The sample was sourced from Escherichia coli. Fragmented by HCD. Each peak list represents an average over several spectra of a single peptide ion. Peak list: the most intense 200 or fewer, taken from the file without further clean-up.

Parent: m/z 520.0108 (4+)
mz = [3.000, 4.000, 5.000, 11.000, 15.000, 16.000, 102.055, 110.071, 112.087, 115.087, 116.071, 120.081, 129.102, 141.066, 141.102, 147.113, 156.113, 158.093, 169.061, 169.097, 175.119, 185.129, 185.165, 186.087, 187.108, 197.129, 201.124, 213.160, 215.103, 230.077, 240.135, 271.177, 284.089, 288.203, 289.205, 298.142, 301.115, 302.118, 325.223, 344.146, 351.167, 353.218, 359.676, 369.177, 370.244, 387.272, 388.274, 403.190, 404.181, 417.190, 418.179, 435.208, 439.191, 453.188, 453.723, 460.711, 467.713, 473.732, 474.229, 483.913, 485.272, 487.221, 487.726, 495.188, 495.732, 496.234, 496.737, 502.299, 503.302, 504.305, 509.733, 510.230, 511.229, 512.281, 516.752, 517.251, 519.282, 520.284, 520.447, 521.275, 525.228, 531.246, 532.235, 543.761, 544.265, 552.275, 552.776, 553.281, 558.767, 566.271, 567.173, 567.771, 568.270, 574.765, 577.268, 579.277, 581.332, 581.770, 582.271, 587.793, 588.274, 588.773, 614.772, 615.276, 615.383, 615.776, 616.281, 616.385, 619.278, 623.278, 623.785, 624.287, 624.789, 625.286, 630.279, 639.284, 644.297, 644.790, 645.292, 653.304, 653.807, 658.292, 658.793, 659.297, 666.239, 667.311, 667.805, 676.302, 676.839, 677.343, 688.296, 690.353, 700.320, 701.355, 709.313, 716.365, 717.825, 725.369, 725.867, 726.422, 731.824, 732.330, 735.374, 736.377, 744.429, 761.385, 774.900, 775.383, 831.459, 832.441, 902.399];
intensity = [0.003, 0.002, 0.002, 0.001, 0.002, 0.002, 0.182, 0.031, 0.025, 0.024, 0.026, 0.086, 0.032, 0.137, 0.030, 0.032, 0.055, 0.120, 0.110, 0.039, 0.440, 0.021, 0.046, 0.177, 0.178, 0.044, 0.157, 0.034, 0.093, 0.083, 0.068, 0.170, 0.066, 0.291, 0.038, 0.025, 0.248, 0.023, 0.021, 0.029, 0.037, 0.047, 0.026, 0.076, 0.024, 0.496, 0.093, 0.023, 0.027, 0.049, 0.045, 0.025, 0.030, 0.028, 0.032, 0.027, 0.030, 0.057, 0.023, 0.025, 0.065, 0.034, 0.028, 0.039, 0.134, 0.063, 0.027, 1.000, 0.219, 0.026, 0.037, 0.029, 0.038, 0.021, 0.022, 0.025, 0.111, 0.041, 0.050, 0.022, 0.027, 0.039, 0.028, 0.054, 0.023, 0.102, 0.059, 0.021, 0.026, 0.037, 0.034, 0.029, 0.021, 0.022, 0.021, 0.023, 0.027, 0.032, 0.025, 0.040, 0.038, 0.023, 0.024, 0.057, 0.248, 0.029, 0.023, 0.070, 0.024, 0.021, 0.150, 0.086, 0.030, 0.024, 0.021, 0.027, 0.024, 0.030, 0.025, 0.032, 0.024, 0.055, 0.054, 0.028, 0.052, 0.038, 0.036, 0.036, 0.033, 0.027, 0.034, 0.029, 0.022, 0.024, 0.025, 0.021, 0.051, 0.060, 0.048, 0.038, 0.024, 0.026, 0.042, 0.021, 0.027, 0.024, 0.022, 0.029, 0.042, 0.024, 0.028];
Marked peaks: 175.119 = y1 +R; 288.203 = y2 +L; 387.272 = y3 +V; 502.299 = y4 +D; 615.383 = y5 +I; 744.429 = y6 +E; 831.459 = y7 +S; 186.087 = b2 +AN; 301.115 = b3 +D; 271.177 = y2-NH3; 370.244 = y3-NH3; 485.272 = y4-NH3; 726.422 = y6-H2O; 169.061 = b2-NH3; 284.089 = b3-NH3; 158.093 = a2; 141.102 = int PA-CO; 169.097 = int PA; 185.129 = int AL; 185.165 = int VL-CO; 187.108 = int DV-CO; 197.129 = int VP; 213.160 = int VL; 215.103 = int DV; 230.077 = int ND; 240.135 = int PAA; 353.218 = int PAAL; 581.332 = int PAALID; 102.055 = immonium E; 112.087 = immonium R-NH3; 289.205 = y2 isotope; 302.118 = b3 isotope; 388.274 = y3 isotope; 503.302 = y4 isotope; 504.305 = y4 2nd isotope; 616.385 = y5 isotope
Proposed peptide: ANDIDVPAALIDSEIDVLR plus a potassium ion in place of a proton (+37.956 Da), site not determined
Match confidence: high
Protein match: Trigger factor (tig, P0A850)
Species: Escherichia coli